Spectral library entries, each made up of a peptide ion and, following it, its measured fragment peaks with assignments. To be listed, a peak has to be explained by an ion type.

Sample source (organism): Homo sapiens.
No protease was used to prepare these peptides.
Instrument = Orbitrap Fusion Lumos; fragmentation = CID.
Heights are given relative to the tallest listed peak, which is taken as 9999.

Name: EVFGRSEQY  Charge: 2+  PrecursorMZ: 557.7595
933.439 = 2073 b8
915.430 = 9999 b8-H2O
886.402 = 4096 y7
805.383 = 995 b7
787.373 = 4199 b7-H2O
739.335 = 3083 y6
722.310 = 298 y6-NH3
682.316 = 346 y5
658.330 = 313 b6-H2O
589.309 = 318 b5
571.298 = 1404 b5-H2O
526.214 = 853 y4
509.186 = 394 y4-NH3
467.224 = 3154 b8 2+
458.716 = 377 b8-NH3 2+
458.221 = 1411 b8-H2O 2+
443.705 = 5624 y7 2+
435.694 = 1161 y7-NH3 2+ M+1
435.192 = 1124 y7-NH3 2+
434.700 = 382 y7-H2O 2+
430.203 = 224 GRSE internal
358.175 = 757 b3-H2O
310.139 = 1947 y2
293.112 = 1119 y2-NH3
292.128 = 1051 y2-H2O
229.118 = 699 b2
201.123 = 383 a2
182.081 = 2165 y1
How sure: confident

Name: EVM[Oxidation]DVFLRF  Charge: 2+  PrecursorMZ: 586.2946
1006.503 = 932 b8
988.495 = 5202 b8-H2O
943.477 = 1261 y7
850.402 = 674 b7
832.394 = 1429 b7-H2O
796.438 = 2447 y6
719.309 = 3813 b6-H2O
681.409 = 1082 y5
582.342 = 7930 y4
565.314 = 534 y4-NH3
503.757 = 5755 b8 2+
494.752 = 2482 b8-H2O 2+
473.171 = 9999 b4-H2O
472.242 = 955 y7 2+
435.273 = 6680 y3
417.262 = 2925 y3-H2O
358.144 = 1839 b3-H2O
322.188 = 4375 y2
305.161 = 723 y2-NH3
How sure: confident